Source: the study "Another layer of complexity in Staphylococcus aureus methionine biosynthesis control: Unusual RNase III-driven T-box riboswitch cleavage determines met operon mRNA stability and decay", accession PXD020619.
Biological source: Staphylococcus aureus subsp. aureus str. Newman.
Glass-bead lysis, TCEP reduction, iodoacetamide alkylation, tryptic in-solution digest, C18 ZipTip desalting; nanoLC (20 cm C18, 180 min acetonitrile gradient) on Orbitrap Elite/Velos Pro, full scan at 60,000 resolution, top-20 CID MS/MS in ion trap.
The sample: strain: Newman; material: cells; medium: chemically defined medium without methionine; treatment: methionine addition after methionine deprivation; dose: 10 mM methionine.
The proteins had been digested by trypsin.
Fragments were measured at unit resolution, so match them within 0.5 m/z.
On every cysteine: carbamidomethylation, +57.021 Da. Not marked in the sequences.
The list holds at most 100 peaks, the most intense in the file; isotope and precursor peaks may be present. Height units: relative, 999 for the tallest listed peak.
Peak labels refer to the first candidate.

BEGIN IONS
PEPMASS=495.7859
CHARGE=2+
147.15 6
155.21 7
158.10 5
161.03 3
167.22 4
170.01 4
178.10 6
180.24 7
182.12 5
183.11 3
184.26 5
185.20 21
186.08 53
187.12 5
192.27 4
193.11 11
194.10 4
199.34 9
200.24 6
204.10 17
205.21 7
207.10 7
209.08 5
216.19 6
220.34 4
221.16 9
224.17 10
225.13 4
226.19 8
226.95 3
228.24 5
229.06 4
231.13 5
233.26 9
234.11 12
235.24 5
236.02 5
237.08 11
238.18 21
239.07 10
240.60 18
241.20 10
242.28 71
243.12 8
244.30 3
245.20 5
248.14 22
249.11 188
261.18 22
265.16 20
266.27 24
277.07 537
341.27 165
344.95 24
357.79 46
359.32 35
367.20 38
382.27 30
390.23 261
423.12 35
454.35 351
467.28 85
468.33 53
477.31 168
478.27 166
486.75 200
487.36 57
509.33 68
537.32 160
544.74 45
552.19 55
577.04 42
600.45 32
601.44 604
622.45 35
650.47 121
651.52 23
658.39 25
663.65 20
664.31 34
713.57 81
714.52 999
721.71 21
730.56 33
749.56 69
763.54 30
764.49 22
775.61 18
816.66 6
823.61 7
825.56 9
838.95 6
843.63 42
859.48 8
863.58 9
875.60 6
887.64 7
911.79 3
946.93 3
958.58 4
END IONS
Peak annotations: y6 (714.52), y5 (601.44), b2 (277.07), y4 (454.35), b3 (390.23), p-H2O++ (486.75), a2 (249.11), y3 (341.27), b4 (537.32), b5 (650.47), y2 (242.28), b6 (749.56), a4 (509.33), y6++ (357.79), y7 (843.63), a5 (622.45), b5 isotope (651.52), y1 (185.20)
Ranking:
* FELFIVGR[+10.0083], 99%
Modified residues: a heavy SILAC label on R8 | Elemental formula: C42[13C]6H73N7[15N]4O11 | Theoretical neutral mass: 989.5574 Da | Matched intensity: 70% | Bonds covered: 7 of 7 | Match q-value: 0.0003 | Order not shown by the fragments: none